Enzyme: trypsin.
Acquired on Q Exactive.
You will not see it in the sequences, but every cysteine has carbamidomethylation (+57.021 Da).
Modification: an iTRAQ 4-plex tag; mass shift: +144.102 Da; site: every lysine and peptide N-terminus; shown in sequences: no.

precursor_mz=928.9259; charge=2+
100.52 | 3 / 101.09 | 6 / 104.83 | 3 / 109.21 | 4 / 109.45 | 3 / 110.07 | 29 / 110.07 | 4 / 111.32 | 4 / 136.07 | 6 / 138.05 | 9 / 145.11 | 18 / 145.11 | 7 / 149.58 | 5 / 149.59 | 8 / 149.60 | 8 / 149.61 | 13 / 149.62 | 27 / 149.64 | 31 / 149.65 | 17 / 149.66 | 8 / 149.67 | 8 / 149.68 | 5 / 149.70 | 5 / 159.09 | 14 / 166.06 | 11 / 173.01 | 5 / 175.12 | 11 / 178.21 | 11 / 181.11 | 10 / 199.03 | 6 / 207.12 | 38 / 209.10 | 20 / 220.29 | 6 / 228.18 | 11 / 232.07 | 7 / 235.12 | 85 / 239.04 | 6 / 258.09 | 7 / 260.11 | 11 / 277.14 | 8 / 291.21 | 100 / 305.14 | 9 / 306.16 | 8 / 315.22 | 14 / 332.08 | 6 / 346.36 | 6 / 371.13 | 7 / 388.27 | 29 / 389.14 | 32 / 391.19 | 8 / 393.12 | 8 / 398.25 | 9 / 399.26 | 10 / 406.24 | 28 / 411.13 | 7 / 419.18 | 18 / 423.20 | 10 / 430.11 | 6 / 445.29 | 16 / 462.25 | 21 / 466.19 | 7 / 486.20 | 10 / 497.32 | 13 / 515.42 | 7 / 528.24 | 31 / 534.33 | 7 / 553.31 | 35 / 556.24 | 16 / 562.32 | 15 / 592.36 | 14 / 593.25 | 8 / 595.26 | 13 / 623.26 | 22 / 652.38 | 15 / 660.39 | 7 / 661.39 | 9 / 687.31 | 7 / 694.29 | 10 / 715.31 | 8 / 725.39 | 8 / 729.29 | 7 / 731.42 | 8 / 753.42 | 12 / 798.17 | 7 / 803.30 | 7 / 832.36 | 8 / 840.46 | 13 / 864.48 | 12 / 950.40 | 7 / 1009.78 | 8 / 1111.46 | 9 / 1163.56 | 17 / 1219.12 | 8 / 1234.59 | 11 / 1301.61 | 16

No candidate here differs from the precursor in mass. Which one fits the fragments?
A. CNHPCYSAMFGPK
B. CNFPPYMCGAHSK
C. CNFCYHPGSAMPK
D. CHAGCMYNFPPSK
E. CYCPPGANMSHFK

The answer is CNHPCYSAMFGPK, option A.

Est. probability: 99%
Assignments:
* 110.07 = imm H
* 136.07 = imm Y
* 145.11 = intact tag
* 277.14 = a1
* 291.21 = y1
* 305.14 = b1
* 388.27 = y2
* 391.19 = a2
* 393.12 = int CYS-H2O
* 411.13 = int CYS
* 419.18 = b2
* 445.29 = y3
* 528.24 = a3
* 556.24 = b3
* 592.36 = y4
* 1301.61 = y10